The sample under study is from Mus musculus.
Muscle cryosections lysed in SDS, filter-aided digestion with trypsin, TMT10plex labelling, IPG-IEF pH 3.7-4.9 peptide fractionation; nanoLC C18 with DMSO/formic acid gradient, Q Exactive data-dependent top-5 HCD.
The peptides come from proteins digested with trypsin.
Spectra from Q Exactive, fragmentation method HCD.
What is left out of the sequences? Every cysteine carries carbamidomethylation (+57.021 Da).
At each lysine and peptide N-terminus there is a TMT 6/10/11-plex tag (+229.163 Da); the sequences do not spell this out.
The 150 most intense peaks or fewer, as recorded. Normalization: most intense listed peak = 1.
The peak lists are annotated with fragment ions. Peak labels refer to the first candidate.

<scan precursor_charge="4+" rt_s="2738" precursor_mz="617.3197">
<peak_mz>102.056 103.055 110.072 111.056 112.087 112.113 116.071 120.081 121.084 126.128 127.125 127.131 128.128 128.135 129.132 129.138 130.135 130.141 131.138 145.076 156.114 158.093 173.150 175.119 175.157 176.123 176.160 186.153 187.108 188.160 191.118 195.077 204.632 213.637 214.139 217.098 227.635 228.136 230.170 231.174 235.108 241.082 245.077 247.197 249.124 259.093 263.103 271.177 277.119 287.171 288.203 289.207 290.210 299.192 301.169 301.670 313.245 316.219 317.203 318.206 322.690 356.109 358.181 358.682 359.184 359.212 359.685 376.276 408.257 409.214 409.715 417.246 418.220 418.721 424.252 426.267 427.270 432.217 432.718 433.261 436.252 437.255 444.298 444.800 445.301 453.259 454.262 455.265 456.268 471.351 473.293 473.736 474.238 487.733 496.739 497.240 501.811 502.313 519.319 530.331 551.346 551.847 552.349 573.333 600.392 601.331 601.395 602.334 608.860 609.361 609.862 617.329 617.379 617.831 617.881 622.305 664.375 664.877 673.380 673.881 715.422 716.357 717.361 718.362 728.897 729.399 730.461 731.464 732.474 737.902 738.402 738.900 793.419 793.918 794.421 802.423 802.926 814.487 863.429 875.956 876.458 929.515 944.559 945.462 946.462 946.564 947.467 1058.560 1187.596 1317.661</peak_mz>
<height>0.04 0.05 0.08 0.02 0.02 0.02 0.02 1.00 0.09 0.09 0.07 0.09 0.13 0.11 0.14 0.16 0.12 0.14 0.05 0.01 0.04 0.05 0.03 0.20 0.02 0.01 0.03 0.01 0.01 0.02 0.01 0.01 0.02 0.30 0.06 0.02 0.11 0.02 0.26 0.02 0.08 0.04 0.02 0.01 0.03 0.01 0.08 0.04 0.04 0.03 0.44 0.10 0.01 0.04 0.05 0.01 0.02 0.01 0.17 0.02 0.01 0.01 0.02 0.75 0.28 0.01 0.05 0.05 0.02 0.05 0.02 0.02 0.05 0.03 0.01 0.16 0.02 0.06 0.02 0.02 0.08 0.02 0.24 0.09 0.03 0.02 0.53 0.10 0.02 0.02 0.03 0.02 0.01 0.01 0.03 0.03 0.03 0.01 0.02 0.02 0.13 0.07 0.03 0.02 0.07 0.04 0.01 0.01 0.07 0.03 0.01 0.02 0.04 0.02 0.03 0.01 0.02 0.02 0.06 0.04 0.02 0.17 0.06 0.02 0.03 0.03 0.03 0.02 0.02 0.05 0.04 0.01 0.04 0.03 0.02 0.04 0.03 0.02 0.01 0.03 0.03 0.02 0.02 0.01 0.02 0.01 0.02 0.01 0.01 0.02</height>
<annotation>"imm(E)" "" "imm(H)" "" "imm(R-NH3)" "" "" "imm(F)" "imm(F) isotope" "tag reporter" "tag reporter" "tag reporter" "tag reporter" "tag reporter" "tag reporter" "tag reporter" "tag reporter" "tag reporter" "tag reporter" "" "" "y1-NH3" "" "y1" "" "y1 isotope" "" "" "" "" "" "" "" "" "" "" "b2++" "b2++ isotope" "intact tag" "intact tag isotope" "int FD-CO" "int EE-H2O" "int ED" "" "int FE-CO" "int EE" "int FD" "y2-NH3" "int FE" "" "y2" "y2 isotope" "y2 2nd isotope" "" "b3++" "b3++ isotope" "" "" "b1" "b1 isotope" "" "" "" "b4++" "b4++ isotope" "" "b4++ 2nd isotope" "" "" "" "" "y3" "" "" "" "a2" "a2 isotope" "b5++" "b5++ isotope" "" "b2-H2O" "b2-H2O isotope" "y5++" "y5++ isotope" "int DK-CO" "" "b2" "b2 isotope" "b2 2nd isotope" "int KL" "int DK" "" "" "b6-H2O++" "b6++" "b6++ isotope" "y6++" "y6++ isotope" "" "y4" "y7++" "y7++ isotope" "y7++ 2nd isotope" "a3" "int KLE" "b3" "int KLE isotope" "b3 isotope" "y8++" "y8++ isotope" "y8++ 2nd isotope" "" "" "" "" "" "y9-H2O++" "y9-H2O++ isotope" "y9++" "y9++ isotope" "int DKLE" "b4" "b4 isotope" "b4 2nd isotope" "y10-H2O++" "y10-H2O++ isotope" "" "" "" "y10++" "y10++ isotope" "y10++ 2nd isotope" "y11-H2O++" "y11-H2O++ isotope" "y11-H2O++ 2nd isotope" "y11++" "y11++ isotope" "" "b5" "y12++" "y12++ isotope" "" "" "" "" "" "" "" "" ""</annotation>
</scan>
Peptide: SHFDFEEEDVDKLEIR
Assignment confidence: very strong
Close rivals: nothing close
Modified residues: only the fixed ones
Calculated mass: 2465.2480 Da
Mass error: +0.7 ppm
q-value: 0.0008
Precursor neutral mass: 2465.250 Da
Order taken from the database: none